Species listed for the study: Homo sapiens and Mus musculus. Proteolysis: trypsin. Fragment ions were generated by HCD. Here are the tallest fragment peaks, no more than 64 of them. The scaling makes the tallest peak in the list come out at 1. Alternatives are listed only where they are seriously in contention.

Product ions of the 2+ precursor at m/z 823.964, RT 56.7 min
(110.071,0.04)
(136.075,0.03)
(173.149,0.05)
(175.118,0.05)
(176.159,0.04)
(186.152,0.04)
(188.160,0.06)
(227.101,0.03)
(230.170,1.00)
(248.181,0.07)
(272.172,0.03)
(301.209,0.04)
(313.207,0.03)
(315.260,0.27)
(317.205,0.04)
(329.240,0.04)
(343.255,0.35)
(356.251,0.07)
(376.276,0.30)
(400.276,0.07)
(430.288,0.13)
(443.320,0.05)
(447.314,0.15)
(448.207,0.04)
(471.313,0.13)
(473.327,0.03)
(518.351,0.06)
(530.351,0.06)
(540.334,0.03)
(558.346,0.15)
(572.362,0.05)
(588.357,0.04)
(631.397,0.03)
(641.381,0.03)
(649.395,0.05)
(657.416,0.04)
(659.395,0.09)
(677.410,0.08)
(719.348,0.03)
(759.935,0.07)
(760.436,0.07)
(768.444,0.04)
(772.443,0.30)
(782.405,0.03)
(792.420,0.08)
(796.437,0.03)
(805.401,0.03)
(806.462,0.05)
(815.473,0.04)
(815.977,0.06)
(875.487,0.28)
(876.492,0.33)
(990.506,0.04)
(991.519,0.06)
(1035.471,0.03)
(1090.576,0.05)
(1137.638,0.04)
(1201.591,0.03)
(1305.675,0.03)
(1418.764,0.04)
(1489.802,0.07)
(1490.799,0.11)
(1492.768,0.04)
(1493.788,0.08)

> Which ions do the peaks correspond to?
m/z 376.28: y1 +K[TMT6plex]
m/z 447.31: y2 +A
m/z 518.35: y3 +A
m/z 649.40: y4 +M
m/z 875.49: y6 +PE
m/z 990.51: y7 +D
m/z 343.26: b1 +[TMT6plex]-L
m/z 430.29: b2 +S
m/z 558.35: b3 +Q
m/z 657.42: b4 +V
m/z 772.44: b5 +D
m/z 540.33: b3-H2O
m/z 315.26: a1
m/z 530.35: a3
m/z 230.17: tag ion

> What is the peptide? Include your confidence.
[TMT6plex]-LSQVDPEMAAK[TMT6plex]
Chance of being right: 99%
Close rivals: none